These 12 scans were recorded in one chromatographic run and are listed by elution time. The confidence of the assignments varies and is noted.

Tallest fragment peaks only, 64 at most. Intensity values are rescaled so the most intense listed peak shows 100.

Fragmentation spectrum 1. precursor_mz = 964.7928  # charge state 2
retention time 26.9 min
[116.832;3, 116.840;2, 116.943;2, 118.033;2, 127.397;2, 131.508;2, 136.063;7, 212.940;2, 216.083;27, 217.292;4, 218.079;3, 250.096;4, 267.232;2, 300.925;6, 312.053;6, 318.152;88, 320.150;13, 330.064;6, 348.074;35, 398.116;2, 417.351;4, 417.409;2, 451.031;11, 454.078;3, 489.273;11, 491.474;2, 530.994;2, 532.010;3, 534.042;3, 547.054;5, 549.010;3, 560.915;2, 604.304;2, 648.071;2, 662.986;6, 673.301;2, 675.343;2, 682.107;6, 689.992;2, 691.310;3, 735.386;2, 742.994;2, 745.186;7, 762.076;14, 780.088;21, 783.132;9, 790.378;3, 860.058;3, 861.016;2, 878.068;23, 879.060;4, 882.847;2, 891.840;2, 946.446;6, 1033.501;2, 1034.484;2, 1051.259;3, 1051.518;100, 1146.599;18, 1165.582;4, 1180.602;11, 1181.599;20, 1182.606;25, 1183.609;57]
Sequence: no reliable match

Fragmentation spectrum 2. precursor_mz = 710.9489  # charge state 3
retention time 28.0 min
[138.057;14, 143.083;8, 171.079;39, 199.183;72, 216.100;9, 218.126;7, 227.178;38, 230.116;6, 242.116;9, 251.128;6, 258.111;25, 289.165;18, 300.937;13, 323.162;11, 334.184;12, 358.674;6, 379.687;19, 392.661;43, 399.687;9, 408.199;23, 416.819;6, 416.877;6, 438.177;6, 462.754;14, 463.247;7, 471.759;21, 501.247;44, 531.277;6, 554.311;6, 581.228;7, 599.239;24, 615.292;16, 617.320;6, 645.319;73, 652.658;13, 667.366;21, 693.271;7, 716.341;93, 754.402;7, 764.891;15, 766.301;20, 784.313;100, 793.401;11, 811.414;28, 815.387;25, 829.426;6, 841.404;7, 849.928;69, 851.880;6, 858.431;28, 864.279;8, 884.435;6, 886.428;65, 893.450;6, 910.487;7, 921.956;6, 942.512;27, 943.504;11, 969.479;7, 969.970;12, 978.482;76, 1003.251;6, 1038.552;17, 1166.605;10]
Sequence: not identified

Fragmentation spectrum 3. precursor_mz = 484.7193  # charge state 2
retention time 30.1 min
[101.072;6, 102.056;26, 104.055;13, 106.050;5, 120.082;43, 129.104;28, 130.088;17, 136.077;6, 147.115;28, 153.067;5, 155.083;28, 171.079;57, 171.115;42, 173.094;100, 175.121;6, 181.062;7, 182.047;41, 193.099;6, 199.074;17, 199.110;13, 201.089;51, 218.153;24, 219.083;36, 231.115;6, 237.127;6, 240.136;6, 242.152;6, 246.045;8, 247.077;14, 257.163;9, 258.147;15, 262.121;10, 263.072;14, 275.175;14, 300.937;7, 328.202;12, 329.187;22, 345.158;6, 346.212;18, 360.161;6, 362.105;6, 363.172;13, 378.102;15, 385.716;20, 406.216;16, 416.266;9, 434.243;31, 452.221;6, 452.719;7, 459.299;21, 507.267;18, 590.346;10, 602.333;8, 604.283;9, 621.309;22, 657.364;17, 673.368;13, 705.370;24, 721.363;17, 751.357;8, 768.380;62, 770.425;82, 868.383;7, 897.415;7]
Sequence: none found

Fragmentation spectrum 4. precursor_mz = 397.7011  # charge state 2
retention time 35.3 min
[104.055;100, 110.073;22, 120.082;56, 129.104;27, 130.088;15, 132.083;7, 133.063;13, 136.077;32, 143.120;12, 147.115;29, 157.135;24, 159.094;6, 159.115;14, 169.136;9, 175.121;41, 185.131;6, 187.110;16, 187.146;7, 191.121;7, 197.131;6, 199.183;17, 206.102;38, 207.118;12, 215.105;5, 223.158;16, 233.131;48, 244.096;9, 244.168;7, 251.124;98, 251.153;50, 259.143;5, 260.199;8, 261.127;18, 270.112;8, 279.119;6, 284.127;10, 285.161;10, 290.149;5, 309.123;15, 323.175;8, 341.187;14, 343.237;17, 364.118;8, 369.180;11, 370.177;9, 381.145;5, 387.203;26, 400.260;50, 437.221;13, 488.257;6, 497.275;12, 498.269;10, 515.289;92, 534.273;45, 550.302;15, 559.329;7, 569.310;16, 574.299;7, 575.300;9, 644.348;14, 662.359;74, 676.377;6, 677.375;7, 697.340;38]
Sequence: no peptide assigned

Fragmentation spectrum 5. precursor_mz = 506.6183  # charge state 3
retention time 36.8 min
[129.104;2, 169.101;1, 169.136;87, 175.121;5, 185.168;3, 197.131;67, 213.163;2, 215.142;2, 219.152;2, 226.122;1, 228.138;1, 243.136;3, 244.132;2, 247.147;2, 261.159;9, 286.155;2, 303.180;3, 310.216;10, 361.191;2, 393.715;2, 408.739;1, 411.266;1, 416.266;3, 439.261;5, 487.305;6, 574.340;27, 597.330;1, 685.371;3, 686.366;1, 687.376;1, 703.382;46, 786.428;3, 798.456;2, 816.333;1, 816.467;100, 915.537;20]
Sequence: unknown

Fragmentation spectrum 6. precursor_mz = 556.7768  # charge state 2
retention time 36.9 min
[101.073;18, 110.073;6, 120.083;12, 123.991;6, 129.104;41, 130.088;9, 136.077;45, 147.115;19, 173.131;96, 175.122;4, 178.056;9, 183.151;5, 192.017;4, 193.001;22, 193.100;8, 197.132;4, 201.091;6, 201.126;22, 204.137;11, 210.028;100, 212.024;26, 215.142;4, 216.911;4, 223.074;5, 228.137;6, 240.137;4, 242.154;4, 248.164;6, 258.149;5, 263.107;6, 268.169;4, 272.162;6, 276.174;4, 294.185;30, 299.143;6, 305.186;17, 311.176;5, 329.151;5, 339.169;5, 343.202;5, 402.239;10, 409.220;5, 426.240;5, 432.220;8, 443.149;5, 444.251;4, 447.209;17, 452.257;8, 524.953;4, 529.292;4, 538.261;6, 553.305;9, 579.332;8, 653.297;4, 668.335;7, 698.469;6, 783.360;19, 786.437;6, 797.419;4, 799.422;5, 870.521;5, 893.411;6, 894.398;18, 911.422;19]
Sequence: unassigned

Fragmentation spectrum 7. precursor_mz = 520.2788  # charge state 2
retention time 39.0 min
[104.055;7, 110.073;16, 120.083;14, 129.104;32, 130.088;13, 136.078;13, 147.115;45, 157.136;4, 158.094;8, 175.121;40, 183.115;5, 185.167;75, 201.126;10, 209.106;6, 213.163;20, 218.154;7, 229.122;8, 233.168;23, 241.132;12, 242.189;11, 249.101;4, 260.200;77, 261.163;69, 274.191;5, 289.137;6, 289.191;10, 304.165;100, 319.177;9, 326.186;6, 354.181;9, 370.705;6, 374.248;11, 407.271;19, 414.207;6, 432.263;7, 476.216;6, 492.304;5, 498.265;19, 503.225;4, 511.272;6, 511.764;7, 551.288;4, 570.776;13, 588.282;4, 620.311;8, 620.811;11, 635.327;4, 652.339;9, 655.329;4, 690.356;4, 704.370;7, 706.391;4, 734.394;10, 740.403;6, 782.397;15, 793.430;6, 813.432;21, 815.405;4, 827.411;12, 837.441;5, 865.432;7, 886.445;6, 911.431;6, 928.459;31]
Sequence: TRFDTLMR
P(correct): 75%
Competing matches: -
Matched peaks: Imm-M = 104.055, Imm-F = 120.083, y1-NH3 = 158.094, y1 = 175.121, b2-NH3 = 241.132, y2-NH3 = 289.137, precursor-H2O++ = 511.272, precursor-NH3++ = 511.764, y5 = 635.327, b6 = 734.394, y6 = 782.397, a7 = 837.441, b7 = 865.432

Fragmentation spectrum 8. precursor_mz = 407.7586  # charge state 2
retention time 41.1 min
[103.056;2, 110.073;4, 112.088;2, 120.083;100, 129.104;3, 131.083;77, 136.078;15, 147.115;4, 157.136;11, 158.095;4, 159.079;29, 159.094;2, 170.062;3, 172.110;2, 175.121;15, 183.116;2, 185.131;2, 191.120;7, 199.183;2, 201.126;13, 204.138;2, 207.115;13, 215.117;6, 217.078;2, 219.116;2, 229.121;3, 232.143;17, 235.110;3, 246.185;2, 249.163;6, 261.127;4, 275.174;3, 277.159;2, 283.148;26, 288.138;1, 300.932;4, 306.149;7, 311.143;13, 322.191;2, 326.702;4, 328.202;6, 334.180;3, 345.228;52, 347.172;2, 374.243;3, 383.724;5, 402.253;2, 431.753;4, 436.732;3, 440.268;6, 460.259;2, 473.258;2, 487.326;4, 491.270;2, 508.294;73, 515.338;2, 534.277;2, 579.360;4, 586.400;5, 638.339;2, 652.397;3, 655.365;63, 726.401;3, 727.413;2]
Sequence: DIVIVAGK
P(correct): 75%
Competing matches: -
Matched peaks: y1-H2O = 129.104, y1 = 147.115, a2 = 201.126, y2 = 204.138, b2 = 229.121, y3 = 275.174, y4 = 374.243, y5 = 487.326, y6 = 586.400
Apparently also in the isolation window: SAFYIGR/2 at m/z 407.22, with b2 = 159.079, y1 = 175.121, y2 = 232.143, b3 = 306.149, y3 = 345.228, y4 = 508.294, y5 = 655.365, y6 = 726.401

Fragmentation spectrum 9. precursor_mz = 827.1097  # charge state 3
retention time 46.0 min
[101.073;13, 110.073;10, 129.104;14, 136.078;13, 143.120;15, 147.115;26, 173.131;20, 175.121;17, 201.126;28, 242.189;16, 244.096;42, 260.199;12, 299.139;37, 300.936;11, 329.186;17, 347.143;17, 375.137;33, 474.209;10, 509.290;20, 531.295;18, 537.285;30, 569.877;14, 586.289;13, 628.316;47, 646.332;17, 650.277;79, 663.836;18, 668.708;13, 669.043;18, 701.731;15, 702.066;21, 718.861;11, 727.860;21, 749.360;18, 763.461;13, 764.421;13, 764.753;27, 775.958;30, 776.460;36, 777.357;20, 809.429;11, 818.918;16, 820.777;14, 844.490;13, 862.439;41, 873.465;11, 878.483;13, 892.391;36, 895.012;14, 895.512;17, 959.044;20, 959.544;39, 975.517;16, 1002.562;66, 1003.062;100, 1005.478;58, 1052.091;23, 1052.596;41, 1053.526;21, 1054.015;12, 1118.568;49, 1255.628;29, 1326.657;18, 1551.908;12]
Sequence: unidentified

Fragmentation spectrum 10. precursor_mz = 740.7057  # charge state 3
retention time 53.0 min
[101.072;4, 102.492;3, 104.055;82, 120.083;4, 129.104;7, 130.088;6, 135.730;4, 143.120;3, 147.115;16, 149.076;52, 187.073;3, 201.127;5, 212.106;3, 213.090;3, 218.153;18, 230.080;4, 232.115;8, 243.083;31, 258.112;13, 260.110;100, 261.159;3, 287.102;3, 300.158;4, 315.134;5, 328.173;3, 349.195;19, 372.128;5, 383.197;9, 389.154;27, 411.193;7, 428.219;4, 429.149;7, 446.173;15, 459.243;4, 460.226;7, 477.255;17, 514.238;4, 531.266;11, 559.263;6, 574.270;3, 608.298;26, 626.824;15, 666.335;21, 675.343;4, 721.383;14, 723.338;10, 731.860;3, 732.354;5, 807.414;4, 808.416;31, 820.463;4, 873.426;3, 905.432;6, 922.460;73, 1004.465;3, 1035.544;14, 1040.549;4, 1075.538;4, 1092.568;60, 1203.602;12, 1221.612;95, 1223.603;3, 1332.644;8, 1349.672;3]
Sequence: NGNGYTQEVSHLIGQDFVNK
P(correct): 40%
Competing matches: -
Matched peaks: Imm-Q = 101.072, Imm-F = 120.083, y1-H2O = 129.104, y1-NH3 = 130.088, y1 = 147.115, y2 = 261.159, y6-H2O = 732.354, y7 = 807.414

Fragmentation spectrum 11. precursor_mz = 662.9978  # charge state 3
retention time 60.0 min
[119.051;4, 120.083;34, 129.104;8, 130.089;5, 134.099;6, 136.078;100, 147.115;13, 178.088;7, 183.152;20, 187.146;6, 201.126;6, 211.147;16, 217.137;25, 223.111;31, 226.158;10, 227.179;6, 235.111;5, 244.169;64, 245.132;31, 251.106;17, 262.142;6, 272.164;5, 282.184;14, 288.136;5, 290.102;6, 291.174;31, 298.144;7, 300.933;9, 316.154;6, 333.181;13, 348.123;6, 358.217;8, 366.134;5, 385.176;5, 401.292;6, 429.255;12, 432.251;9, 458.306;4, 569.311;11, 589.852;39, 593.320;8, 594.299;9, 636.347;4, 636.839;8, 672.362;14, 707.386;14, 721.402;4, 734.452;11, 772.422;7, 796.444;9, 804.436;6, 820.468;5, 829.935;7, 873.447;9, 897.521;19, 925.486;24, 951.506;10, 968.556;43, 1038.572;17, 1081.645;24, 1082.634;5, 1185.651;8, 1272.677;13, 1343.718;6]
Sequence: unknown

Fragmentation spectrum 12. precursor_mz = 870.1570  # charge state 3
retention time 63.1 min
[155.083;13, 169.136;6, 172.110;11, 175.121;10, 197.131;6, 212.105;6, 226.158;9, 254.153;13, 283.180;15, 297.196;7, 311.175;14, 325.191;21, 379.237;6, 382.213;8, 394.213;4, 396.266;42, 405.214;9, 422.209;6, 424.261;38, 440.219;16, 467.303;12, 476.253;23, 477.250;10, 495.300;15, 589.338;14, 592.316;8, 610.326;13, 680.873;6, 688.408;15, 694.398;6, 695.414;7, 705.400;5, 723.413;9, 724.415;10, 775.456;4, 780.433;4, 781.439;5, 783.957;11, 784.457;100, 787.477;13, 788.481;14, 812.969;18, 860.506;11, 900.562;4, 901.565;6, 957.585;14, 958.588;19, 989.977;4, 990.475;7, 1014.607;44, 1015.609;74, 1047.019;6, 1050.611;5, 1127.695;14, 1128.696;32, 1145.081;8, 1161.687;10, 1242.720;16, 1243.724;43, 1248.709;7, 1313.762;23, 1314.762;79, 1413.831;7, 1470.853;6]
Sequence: RAGFLDTLSTANLSPTTIITSTLSK
P(correct): 50%
Competing matches: -
Matched peaks: b13++ = 680.873, y11 = 1161.687, y12 = 1248.709

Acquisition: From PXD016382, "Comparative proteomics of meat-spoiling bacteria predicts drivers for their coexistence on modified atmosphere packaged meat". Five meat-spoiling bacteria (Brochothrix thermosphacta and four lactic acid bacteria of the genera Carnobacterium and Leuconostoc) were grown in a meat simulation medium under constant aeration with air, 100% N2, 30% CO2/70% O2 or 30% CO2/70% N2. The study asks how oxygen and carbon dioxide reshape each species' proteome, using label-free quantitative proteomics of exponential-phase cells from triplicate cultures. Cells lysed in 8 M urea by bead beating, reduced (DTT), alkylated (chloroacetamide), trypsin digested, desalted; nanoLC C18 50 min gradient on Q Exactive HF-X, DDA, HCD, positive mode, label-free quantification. The sample: material: bacterial cells; medium: meat simulation medium; time: exponential growth phase. Peptides were generated by digestion with trypsin. Peptides were fragmented with HCD and the spectra were recorded on Q Exactive HF-X.